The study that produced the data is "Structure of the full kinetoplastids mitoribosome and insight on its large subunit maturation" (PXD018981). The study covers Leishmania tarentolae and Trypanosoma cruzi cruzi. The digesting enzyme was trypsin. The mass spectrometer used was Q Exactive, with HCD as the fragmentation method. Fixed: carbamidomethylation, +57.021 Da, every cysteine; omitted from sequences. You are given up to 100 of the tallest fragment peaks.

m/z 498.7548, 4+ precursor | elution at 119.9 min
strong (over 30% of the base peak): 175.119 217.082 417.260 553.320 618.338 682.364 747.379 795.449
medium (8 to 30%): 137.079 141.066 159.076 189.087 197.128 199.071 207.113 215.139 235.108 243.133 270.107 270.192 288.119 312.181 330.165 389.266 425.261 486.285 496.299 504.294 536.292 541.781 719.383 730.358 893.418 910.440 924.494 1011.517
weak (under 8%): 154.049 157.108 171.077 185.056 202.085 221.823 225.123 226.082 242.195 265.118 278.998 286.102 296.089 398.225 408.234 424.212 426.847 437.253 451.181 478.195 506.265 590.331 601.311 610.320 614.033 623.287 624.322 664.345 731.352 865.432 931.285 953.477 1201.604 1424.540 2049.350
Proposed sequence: RLFSNEYASEIEGALHR (confidence 99%)
Chemical formula: C87H134N26O28; Theoretical neutral mass: 1990.9861 Da; Precursor mass error: +2.0 ppm; Intensity explained: 87%; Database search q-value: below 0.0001; Source protein: Uncharacterized protein (LtaPh_2706400, A0A640KK59); Protein's organism: Leishmania tarentolae; Precursor neutral mass: 1990.990 Da; Residues whose order the peaks leave open: R1-L2
Fragment assignments: int(AS-18) (141.066), y1-18 (157.108), int(AS) (159.076), y1 (175.119), int(SE-28) (189.087), int(SE-18) (199.071), int(FS-28) (207.113), int(EI-28) (215.139), int(SE) (217.082), int(EI-18) (225.123), int(FS) (235.108), a2 (242.195), int(EI) (243.133), int(ASE-18) (270.107), b2 (270.192), int(ASE) (288.119), y2 (312.181), int(SEI) (330.165), a3 (389.266), y7^2 (398.225), y3-17 (408.234), b3 (417.260), y3 (425.261), int(EYAS) (451.181), int(FSNE) (478.195), b4-18 (486.285), y4 (496.299), b4 (504.294), y9^2 (506.265), y5-17 (536.292), y10^2 (541.781), y5 (553.320), b5-17 (601.311), b5 (618.338), y6-18 (664.345), y6 (682.364), a6 (719.383), b6-17 (730.358), b6 (747.379), y7 (795.449), b7-17 (893.418), b7 (910.440), y8 (924.494), y9 (1011.517)